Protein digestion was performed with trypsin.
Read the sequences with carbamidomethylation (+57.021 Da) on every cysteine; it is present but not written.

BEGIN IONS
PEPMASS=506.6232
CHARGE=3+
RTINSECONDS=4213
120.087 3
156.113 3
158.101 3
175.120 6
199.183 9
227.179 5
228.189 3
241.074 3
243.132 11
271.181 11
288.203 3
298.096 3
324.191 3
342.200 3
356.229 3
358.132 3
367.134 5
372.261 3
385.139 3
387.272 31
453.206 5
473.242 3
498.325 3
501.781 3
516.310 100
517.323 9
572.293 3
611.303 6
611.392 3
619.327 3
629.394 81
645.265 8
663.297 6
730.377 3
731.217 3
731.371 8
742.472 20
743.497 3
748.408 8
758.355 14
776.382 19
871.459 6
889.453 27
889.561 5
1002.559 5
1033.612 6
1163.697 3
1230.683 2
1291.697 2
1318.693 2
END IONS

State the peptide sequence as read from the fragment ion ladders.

Precursor m/z = 506.6232, charge = 3+, neutral mass = 1516.848 Da.

The y-ion series, read from the C-terminus, with a start of 19.018 (water plus a proton):
y1 175.120: +156.102 = R
y2 288.203: +113.083 = L/I
y3 387.272: +99.069 = V
y4 516.310: +129.038 = E
y5 629.394: +113.084 = L/I
y6 742.472: +113.078 = L/I
y? 1033.612: +291.140 = a gap that could be K + Y, or Q + Y
y? 1291.697: +258.085 = a gap consistent with E + E
The last y ion falls 226.16 short of MH+, which corresponds to a gap consistent with L/I + L/I

The b-ion series, read from the N-terminus, with a start of 1.007 (one proton):
b2 227.179: +226.172 = a gap consistent with L/I + L/I
b? 776.382: +549.203 = a gap that this step does not resolve
b? 889.453: +113.071 = L/I

Partial sequence: {226.172}{258.085}{291.140}LLEVLR. Each L may be isoleucine.

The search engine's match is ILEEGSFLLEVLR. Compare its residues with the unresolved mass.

Gap 226.172 -> IL (226.168)
Gap 258.085 -> EE (258.085)
Gap 291.140 -> GSF (291.122)
Total: 1516.850 Da calculated, 1516.848 Da from the precursor.

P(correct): 99%
Peaks accounted for: y1 (175.120), a2 (199.183), b2 (227.179), y2-NH3 (271.181), y2 (288.203), y3 (387.272), y4 (516.310), b6-H2O (611.303), y5-H2O (611.392), y5 (629.394), y6 (742.472), b7 (776.382), b8-H2O (871.459), b8 (889.453), y7 (889.561), b9 (1002.559), y9 (1033.612), b11 (1230.683), y11 (1291.697)